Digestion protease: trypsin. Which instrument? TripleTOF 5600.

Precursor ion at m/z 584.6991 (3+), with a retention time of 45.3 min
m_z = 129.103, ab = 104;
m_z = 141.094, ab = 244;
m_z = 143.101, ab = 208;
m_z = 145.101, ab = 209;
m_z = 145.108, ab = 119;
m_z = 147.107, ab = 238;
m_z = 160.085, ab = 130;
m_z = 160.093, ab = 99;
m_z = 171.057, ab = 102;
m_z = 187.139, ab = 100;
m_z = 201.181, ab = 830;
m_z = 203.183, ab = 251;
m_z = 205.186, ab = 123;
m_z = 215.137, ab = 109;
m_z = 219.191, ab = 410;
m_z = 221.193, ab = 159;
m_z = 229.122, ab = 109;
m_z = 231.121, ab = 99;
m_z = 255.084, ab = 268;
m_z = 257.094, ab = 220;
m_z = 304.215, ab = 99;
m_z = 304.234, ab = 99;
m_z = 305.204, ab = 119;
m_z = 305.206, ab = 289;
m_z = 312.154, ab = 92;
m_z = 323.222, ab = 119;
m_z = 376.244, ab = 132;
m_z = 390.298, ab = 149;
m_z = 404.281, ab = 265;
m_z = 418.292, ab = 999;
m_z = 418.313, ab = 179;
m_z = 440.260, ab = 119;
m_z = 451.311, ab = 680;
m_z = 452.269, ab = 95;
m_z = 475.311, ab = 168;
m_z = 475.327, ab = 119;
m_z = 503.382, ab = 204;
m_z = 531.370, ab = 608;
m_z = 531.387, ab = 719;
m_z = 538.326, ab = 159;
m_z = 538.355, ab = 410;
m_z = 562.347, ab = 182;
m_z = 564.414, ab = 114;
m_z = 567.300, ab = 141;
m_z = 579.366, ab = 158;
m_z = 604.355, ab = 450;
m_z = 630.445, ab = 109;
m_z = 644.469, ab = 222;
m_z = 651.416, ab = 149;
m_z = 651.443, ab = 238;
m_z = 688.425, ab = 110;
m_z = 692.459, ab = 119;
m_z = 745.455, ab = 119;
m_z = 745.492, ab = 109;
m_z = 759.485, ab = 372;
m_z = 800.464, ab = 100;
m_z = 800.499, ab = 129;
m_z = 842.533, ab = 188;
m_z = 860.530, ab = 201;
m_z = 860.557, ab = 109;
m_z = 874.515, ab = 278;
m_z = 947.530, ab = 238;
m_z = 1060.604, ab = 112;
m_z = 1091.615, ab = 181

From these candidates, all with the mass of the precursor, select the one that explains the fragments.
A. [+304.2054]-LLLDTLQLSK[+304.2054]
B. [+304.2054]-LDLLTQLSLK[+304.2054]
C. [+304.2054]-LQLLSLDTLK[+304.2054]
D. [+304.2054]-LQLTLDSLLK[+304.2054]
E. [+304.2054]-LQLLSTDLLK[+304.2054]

A
The number of matched b and y ions is 8 for A, 5 for B, 2 for C, 2 for D and 2 for E.

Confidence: good
Peak labels: 451.311 (y1), 538.355 (y2), 651.443 (y3), 418.292 (b1), 531.387 (b2), 644.469 (b3), 759.485 (b4), 860.530 (b5), 1091.615 (y7-NH3), 842.533 (b5-H2O), 390.298 (a1), 503.382 (a2)